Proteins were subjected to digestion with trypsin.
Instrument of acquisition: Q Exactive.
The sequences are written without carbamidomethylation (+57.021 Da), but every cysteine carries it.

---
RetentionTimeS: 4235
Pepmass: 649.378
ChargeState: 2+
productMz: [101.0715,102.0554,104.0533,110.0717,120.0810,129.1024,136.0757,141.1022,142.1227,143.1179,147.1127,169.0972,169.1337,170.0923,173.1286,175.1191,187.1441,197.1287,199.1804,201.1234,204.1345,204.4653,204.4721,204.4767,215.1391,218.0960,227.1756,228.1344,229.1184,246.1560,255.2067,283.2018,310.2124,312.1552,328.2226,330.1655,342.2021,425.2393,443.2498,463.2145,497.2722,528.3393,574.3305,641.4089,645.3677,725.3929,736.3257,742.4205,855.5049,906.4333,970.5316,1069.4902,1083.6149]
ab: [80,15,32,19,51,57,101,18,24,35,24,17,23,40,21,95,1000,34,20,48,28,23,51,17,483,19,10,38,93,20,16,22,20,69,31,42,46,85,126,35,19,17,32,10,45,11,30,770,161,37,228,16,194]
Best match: TIIDLPATNIAR (prob. 0.99)
PTMs: none
Monoisotopic mass: 1296.7402 Da
Explained intensity: 79%
Bonds covered: 8 of 11
Residues the ladder does not order: T1-I2, T8-I10
Peaks accounted for:
mz,ion
141.1022,int. PA-CO
169.0972,int. PA
175.1191,y1
187.1441,a2
197.1287,b2-H2O
199.1804,int. II-CO
201.1234,int. ID-CO
215.1391,b2
227.1756,int. II
228.1344,int. NI
229.1184,int. ID
246.1560,y2
310.2124,b3-H2O
328.2226,b3
342.2021,int. IID
425.2393,b4-H2O
443.2498,b4
497.2722,int. PATNI
574.3305,y5
645.3677,y6
725.3929,y7-NH3
742.4205,y7
855.5049,y8
970.5316,y9
1083.6149,y10